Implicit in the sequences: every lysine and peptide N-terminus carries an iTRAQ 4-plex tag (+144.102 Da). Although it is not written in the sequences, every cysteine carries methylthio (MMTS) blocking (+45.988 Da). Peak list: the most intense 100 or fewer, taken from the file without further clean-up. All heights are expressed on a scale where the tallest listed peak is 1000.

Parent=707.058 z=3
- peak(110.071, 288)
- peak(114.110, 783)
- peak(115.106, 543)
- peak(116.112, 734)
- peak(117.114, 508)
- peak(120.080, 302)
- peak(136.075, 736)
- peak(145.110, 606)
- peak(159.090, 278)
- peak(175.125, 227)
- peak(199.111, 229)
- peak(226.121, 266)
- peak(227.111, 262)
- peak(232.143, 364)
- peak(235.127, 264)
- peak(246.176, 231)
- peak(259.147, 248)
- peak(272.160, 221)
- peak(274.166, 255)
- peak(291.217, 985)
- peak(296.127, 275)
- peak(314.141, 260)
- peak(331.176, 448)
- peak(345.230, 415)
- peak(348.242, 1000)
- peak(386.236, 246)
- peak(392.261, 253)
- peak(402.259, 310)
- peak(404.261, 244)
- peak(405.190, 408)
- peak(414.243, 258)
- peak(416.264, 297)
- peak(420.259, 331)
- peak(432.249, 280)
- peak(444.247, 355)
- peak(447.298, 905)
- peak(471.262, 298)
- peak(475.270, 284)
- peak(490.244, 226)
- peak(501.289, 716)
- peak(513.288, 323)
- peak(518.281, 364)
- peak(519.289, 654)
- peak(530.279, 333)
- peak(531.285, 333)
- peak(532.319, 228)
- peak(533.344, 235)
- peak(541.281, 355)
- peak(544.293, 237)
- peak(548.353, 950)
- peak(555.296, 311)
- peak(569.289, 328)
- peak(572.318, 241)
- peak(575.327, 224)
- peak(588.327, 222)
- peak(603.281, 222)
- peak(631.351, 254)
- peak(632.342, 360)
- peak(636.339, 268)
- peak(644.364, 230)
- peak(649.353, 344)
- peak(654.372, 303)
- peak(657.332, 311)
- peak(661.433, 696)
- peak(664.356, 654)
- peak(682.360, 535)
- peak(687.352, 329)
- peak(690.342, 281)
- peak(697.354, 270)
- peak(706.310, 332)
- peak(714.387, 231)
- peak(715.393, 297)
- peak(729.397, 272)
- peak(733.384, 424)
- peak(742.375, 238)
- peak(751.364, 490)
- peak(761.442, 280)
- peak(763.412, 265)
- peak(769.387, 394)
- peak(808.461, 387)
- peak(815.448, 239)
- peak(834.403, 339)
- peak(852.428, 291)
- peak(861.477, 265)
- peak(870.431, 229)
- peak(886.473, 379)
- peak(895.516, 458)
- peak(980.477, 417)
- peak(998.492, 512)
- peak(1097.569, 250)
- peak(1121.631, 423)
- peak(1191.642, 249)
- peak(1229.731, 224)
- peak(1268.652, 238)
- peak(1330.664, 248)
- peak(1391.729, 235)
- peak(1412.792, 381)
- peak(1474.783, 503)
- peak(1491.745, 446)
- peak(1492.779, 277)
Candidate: SLSSYSTQPESFLTVGK (0.90)
Chemical formula: C89[13C]6H151N21[15N]2O31
Intensity explained: 43%
Cleavages seen: 13 of 16
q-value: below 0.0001
Protein match: Protein HflC (hflC, A0A2W1KGJ3)
Observed mass: 2118.152 Da
Order taken from the database: P9-F12
Peak assignments:
114.110	reporter ion
115.106	reporter ion
116.112	reporter ion
117.114	reporter ion
120.080	imm. F
136.075	imm. Y
145.110	whole tag
232.143	b1
291.217	y1
345.230	b2
348.242	y2
404.261	a3
414.243	b3-H2O
432.249	b3
447.298	y3
501.289	b4-H2O
519.289	b4
548.353	y4
661.433	y5
664.356	b5-H2O
682.360	b5
751.364	b6-H2O
769.387	b6
852.428	b7-H2O
870.431	b7
980.477	b8-H2O
998.492	b8
1121.631	y9

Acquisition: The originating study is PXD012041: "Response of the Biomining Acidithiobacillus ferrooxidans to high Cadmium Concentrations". The sample was obtained from Acidithiobacillus ferrooxidans ATCC 53993. Sample details: strain: ATCC 53993; material: cells; itraq mix: control (114), adapted to 100 mM CdSO4 (115), 60 min shock in 75 mM CdSO4 (116). Enzyme used for proteolysis: trypsin. The measurements were made on TripleTOF 5600.